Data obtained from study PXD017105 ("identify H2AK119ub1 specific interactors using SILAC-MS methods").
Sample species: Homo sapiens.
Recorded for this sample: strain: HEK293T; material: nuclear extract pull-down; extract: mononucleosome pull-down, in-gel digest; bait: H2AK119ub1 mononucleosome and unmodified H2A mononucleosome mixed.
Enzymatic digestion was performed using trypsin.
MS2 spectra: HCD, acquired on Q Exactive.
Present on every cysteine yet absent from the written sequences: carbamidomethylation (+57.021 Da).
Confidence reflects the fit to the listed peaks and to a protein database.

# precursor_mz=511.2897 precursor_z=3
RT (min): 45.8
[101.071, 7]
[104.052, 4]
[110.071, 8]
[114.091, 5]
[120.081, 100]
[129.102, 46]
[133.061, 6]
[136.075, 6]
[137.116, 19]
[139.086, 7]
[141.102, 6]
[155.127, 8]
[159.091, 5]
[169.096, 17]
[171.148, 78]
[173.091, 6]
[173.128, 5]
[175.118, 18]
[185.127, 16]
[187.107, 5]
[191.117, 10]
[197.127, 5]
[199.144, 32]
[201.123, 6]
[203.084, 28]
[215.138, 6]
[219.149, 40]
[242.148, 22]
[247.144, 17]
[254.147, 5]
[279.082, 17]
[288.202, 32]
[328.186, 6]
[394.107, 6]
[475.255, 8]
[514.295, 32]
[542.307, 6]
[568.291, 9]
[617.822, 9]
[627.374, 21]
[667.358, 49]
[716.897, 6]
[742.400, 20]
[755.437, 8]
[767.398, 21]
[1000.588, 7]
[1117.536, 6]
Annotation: 159.091 is imm. W, 171.148 is a2, 185.127 is y1, 199.144 is b2, 242.148 is y2, 568.291 is y9 2+, 617.822 is y10 2+, 667.358 is y11 2+, 716.897 is y12 2+, 767.398 is y6
First choice: VVVVDSR[+10.0083]PWLEGR[+10.0083]
Estimated confidence: 99%
Mods: a heavy SILAC label on R7 and a heavy SILAC label on R13; Precursor error: +3.3 ppm; Matched intensity: 31%; Cleavages seen: 7 of 12; From protein: Translation initiation factor eIF2B subunit delta (EIF2B4, Q9UI10); Position in protein: 358-370; Order taken from the database: D5-R7, P8-E11